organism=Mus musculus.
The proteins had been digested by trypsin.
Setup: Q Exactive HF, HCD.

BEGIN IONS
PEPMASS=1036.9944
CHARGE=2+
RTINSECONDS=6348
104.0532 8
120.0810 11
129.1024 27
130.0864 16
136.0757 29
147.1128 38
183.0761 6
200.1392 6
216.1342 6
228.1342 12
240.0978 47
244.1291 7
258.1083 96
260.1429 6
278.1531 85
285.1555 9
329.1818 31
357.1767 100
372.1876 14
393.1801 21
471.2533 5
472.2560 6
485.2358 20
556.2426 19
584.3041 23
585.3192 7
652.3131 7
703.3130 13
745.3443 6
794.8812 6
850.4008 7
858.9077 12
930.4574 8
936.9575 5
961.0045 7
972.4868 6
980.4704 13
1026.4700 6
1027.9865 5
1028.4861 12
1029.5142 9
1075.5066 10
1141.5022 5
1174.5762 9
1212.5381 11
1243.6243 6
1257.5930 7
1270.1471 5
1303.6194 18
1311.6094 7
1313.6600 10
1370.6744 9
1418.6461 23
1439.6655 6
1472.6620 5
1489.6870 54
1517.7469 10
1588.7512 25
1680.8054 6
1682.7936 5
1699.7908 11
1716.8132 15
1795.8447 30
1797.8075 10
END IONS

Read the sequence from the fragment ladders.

The precursor ion (m/z 1036.9944, charge 2+) has a neutral mass of 2071.974 Da.

In the y series, reading runs from the C-terminus and begins at water plus a proton (19.018):
y1 147.1128: +128.0950 = K
y2 278.1531: +131.0403 = M
y3 393.1801: +115.0270 = D
y4 556.2426: +163.0625 = Y
y5 703.3130: +147.0704 = F
y(n) 1075.5066: +372.1936 = an unresolved gap
y(n) 1174.5762: +99.0696 = V
y(n) 1303.6194: +129.0432 = E
y(n) 1418.6461: +115.0267 = D
y(n) 1489.6870: +71.0409 = A
y(n) 1588.7512: +99.0642 = V
y(n) 1716.8132: +128.0620 = Q
MH+ - last y ion: 356.17 = an unresolved gap

Starting from a proton (1.007), the b series reads from the N-terminus:
b(n) 258.1083: +257.1010 = maybe A + W, or E + Q; order not shown
b(n) 357.1767: +99.0684 = V
b(n) 485.2358: +128.0591 = Q
b(n) 584.3041: +99.0683 = V
b(n) 1257.5930: +673.2889 = an unresolved gap
b(n) 1370.6744: +113.0814 = L/I
b(n) 1517.7469: +147.0725 = F
b(n) 1680.8054: +163.0585 = Y
b(n) 1795.8447: +115.0393 = D
Step from the final b ion to the whole peptide (MH+ - H2O): 259.13 = maybe C + R, or K + M; order not shown

Between the cleavages of b 1257.5930 and y 1075.5066, by the precursor mass: 259.11 = maybe C + R, or M + Q; order not shown

So far the sequence reads (257.1010 Da)VQVADEV(259.11 Da)LFYDMK, with masses in place of the unread parts. L = Leu or Ile.

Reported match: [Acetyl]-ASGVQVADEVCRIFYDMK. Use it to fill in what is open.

[Acetyl]-ASG accounts for the 257.1010 gap (calc. 257.101).
CR accounts for the 259.11 gap (calc. 259.110).
The whole peptide comes to 2071.971 Da, against 2071.974 measured.

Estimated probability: 99%
Matched peaks: 147.1128 is y1 | 278.1531 is y2 | 393.1801 is y3 | 556.2426 is y4 | 703.3130 is y5 | 1075.5066 is y8 | 1174.5762 is y9 | 1303.6194 is y10 | 652.3131 is y10++ | 1418.6461 is y11 | 1489.6870 is y12 | 745.3443 is y12++ | 1588.7512 is y13 | 794.8812 is y13++ | 1716.8132 is y14 | 858.9077 is y14++ | 936.9575 is y16++ | 980.4704 is y17++ | 258.1083 is b3 | 357.1767 is b4 | 485.2358 is b5 | 584.3041 is b6 | 1257.5930 is b12 | 1370.6744 is b13 | 1517.7469 is b14 | 1680.8054 is b15 | 1795.8447 is b16 | 129.1024 is y1-H2O | 130.0864 is y1-NH3 | 260.1429 is y2-H2O | 1472.6620 is y12-NH3 | 1699.7908 is y14-NH3 | 850.4008 is y14-NH3++ | 183.0761 is b2-H2O | 240.0978 is b3-H2O | 329.1818 is a4 | 1027.9865 is parent-H2O++ | 1028.4861 is parent-NH3++ | 200.1392 is int(VQ-CO) | 228.1342 is int(VQ) | 244.1291 is int(SGV) | 285.1555 is int(GVQ) | 372.1876 is int(SGVQ) | 104.0532 is Imm-M | 120.0810 is Imm-F | 136.0757 is Imm-Y